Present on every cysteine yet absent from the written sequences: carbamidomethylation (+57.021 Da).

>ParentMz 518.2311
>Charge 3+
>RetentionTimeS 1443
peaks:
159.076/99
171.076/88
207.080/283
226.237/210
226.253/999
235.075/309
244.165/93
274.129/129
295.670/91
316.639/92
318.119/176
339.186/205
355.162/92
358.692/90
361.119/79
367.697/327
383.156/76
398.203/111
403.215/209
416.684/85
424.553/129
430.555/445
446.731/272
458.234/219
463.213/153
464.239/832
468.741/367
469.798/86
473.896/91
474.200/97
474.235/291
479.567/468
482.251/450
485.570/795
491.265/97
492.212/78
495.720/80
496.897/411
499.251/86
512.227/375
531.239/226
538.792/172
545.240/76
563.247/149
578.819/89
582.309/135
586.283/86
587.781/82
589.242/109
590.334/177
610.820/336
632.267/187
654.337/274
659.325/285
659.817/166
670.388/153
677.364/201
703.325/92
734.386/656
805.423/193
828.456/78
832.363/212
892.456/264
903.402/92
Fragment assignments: y4 at 589.242, y7 +GSV at 832.363, y7^2 at 416.684, y8 +A at 903.402, y9^2 +S at 495.720, y10^2 +A at 531.239, y11^2 +L at 587.781, y14^2 +SGS at 703.325, b2 +M(ox)S at 235.075, b5 +GSL at 492.212, b6 +A at 563.247, y4-98 at 491.265, y5-98 at 590.334, y5-98^2 at 295.670, y6-98 at 677.364, y6-98^2 at 339.186, y7-98 at 734.386, y7-98^2 at 367.697, y8-98 at 805.423, y8-98^2 at 403.215, y9-98 at 892.456, y9-98^2 at 446.731, y10-98^2 at 482.251, y11-98^2 at 538.792, y12-98^2 at 582.309, y13-98^2 at 610.820, y14-98^2 at 654.337, b2-64 at 171.076, b4-18 at 361.119, b5-18 at 474.200, b6-64 at 499.251, b6-18 at 545.240, b7-64 at 586.283, b7-18 at 632.267, a2 at 207.080, p-98^3 at 485.570, p-64^3 at 496.897, p-18^3 at 512.227, int(AS) at 159.076
Best hit: M(ox)SGSLASAGSVS(ph)M(ox)KK
How sure: firm
Chemical formula: C58H106N17O26PS2
Monoisotopic mass: 1551.6674 Da
Mass error: +2.6 ppm
Intensity explained: 58%
Backbone bonds with an ion: 8 of 14
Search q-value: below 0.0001
Observed mass: 1551.671 Da

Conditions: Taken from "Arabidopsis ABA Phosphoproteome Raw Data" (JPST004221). Sample organism: Arabidopsis thaliana. Sample details: strain: Col-0; genotype: wild type; material: shoot; treatment: abscisic acid (ABA); dose: 50 µM; time: 90 min; extract: phosphopeptide enrichment (HAMMOC). Proteolysis was carried out with trypsin. Note that the data were acquired on Q Exactive with HCD fragmentation.